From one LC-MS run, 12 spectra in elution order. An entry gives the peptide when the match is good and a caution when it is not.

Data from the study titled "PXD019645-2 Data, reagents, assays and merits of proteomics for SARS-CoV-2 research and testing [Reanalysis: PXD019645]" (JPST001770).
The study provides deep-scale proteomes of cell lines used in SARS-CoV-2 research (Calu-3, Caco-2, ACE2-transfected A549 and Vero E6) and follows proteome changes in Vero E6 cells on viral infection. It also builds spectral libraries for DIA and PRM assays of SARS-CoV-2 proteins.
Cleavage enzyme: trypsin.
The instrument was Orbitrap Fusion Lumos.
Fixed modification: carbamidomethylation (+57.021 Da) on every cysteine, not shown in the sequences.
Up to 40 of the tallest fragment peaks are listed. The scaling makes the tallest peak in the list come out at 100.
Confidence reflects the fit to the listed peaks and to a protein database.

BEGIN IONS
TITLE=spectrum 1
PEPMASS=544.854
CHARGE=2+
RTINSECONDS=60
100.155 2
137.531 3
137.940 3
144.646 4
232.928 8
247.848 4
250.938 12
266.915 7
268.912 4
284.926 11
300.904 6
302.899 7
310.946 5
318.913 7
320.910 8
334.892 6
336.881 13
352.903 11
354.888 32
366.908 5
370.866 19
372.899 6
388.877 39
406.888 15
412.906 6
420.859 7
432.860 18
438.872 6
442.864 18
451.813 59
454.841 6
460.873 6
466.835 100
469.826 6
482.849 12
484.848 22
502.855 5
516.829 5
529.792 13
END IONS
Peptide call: unknown
Neutral mass: 1087.693 Da

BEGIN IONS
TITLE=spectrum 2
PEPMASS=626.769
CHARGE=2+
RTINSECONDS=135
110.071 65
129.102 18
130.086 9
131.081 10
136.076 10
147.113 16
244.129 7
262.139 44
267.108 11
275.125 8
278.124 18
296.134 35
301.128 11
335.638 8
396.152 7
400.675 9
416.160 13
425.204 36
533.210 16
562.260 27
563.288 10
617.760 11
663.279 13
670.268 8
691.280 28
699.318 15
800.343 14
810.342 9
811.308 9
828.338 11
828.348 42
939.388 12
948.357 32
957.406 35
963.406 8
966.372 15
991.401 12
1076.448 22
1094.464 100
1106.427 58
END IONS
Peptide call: unknown
Neutral mass: 1251.523 Da

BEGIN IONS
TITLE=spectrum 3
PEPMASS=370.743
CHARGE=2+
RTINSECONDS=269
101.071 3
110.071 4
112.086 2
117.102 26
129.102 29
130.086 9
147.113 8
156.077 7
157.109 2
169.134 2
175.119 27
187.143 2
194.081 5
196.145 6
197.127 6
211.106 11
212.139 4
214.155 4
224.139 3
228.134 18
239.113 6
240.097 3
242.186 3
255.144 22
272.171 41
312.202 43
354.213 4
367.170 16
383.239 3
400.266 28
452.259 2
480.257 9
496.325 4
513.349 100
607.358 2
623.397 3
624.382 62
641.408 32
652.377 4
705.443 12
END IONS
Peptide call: unknown
Neutral mass: 739.471 Da

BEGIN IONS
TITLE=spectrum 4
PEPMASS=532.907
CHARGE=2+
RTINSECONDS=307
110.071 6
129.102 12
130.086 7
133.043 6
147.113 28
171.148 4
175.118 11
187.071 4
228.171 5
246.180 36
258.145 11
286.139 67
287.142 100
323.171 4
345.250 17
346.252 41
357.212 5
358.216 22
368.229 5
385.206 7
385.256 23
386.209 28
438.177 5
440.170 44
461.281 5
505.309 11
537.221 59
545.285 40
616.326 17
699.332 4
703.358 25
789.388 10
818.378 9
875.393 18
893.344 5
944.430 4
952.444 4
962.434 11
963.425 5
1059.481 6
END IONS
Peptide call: unknown
Neutral mass: 1063.799 Da

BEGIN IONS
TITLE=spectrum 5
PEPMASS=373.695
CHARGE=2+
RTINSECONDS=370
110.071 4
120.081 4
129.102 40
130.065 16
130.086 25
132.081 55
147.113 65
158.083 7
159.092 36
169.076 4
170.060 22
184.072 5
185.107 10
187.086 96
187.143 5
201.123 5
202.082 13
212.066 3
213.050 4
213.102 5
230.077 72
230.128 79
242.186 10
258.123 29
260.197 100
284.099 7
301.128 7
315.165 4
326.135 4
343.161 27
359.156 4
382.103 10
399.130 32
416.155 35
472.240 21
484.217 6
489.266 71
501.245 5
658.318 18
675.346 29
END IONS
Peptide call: unknown
Neutral mass: 745.375 Da

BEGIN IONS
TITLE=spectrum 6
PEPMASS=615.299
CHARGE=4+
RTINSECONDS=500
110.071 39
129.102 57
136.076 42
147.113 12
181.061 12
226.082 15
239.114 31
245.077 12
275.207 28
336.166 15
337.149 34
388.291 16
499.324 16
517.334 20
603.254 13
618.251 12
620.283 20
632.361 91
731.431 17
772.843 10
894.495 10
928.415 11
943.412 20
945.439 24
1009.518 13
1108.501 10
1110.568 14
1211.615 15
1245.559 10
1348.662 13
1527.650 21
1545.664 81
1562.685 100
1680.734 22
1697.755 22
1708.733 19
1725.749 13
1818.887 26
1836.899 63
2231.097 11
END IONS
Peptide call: unassigned
Neutral mass: 2457.167 Da

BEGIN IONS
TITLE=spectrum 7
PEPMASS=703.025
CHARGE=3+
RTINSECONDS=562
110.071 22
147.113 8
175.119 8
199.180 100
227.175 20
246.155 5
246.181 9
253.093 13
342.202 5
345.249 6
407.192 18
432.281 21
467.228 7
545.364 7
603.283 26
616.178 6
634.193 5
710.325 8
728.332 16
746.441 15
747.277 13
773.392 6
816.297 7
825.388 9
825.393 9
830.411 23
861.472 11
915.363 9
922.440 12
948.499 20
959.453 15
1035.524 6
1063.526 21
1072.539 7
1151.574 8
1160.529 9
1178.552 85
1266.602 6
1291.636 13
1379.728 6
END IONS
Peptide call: unassigned
Neutral mass: 2106.053 Da

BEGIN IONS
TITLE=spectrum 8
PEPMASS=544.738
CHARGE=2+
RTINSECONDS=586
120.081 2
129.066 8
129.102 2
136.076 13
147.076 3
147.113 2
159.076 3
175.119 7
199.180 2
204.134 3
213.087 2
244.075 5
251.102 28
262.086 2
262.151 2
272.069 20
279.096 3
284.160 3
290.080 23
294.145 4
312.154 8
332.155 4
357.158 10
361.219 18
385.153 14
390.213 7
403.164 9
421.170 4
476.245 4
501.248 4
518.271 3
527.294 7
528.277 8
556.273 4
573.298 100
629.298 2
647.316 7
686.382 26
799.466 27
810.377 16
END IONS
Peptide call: no confident match
Neutral mass: 1087.461 Da
Several fragments fit a peptide of similar m/z: ECIIPDVSR (2+), giving y1 175.12, y2 262.15, b2 290.08, y3 361.22, b3 403.16, y4 476.25, y5 573.30, y6 686.38, y7 799.47

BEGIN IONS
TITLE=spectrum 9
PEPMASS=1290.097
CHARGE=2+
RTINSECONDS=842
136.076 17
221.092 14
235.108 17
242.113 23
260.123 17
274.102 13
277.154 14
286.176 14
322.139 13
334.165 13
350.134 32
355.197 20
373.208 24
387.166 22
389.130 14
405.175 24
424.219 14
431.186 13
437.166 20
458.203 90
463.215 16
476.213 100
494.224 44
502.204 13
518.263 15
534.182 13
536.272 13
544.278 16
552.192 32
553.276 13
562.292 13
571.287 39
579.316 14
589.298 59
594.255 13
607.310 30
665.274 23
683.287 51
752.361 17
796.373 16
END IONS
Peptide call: unknown
Neutral mass: 2578.179 Da

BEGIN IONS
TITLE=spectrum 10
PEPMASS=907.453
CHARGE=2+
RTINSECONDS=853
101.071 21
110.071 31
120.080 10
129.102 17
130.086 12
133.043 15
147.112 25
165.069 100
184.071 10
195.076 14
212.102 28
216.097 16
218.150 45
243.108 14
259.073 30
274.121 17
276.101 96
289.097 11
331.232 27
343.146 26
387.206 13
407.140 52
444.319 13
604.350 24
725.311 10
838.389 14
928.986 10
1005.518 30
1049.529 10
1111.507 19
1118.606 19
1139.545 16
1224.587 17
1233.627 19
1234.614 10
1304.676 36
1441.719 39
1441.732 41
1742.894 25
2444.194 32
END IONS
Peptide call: no reliable match
Neutral mass: 1812.891 Da

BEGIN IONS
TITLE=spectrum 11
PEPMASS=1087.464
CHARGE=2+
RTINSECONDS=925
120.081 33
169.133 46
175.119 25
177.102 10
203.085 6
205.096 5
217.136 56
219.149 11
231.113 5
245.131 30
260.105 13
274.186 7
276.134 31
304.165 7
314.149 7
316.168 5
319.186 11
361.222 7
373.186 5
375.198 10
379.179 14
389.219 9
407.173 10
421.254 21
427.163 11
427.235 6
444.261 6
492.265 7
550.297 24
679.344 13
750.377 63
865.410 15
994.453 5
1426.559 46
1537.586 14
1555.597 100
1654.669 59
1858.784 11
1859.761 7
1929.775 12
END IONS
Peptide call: no peptide assigned
Neutral mass: 2172.913 Da

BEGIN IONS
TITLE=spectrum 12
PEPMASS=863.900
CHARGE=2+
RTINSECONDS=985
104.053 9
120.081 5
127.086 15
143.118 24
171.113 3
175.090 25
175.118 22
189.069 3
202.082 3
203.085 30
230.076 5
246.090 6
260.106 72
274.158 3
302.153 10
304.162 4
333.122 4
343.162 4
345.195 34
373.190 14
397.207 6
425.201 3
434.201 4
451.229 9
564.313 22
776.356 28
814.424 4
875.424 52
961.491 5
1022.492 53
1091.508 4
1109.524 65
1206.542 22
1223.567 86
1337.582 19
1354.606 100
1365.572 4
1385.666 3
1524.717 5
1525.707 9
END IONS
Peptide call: no reliable match
Neutral mass: 1725.785 Da